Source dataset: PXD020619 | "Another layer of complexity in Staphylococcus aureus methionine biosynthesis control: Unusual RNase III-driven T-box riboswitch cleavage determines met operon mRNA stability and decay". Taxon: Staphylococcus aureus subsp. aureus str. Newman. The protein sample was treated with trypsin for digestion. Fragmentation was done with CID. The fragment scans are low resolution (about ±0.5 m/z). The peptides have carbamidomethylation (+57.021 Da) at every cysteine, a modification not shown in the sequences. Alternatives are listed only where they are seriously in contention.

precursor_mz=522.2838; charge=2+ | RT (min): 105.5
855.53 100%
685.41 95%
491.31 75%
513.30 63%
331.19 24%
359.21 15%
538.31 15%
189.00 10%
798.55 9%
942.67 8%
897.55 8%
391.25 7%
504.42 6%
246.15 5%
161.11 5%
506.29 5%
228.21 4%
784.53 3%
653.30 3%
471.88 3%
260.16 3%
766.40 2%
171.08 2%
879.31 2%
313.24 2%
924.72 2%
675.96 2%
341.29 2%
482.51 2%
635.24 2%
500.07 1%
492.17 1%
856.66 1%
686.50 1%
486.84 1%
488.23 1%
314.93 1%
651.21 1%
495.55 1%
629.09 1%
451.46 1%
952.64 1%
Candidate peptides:
1. TSGIFFMIK | 0.99
Formula: C50H78N10O12S | Explained intensity: 79% | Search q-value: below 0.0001 | Organism: Staphylococcus aureus | Observed mass: 1042.553 Da | Order not shown by the fragments: none
Labelled peaks:
161.11,a2
171.08,b2-18
189.00,b2
228.21,b3-18
246.15,b3
260.16,y2
331.19,a4
359.21,b4
391.25,y3
471.88,y8^2
506.29,b5
513.30,p-18^2
538.31,y4
653.30,b6
685.41,y5
686.50,y5 iso1
766.40,b7-18
784.53,b7
798.55,y6
855.53,y7
856.66,y7 iso1
897.55,b8
942.67,y8